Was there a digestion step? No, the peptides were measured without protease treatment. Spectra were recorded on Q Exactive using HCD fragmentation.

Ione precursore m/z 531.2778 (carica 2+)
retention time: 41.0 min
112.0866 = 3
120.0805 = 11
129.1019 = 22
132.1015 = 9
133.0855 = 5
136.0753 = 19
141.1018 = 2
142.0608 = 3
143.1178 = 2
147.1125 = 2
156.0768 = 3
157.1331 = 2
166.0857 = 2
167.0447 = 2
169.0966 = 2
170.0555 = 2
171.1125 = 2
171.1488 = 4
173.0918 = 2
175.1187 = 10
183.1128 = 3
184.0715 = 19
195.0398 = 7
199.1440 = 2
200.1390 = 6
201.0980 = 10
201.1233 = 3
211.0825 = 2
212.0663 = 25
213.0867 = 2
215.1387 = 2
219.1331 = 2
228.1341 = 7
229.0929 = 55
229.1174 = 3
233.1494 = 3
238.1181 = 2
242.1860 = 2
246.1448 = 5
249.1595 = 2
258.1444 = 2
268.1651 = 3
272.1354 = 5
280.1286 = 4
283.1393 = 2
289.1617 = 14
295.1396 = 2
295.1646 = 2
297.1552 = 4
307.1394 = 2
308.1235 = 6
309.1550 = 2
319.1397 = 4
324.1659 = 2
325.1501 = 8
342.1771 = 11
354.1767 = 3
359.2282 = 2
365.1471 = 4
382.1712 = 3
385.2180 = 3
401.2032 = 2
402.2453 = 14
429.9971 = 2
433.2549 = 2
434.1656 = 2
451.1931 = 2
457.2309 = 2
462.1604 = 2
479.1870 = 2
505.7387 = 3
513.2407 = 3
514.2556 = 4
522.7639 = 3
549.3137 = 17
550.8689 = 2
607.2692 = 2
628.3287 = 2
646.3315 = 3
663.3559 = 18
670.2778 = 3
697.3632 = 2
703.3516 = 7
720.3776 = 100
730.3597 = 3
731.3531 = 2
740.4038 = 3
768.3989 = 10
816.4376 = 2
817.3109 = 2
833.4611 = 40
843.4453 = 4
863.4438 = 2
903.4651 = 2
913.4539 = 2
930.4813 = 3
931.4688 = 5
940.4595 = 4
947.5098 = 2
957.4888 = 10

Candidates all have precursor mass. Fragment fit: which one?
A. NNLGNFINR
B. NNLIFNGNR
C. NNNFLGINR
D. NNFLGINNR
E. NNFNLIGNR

Answer: A, NNLGNFINR. Matching the b and y ions to the spectrum gives 11 for A, 7 for B, 6 for C, 5 for D and 5 for E.

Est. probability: 99%
Ions assigned: y1 at 175.12; y2 at 289.16; y3 at 402.25; y4 at 549.31; y5 at 663.36; y6 at 720.38; y7 at 833.46; y8 at 947.51; b2 at 229.09; b3 at 342.18; b5 at 513.24; y2-NH3 at 272.14; y3-NH3 at 385.22; y5-NH3 at 646.33; y6-NH3 at 703.35; y7-NH3 at 816.44; y8-NH3 at 930.48; b2-H2O at 211.08; b2-NH3 at 212.07; b3-H2O at 324.17; b3-NH3 at 325.15; b4-NH3 at 382.17; a2 at 201.10; p-NH3^2 at 522.76; internal LG-CO at 143.12; internal LG at 171.11; internal NL-CO at 200.14; internal NL at 228.13; internal GNF at 319.14; immonium R-NH3 at 112.09; immonium F at 120.08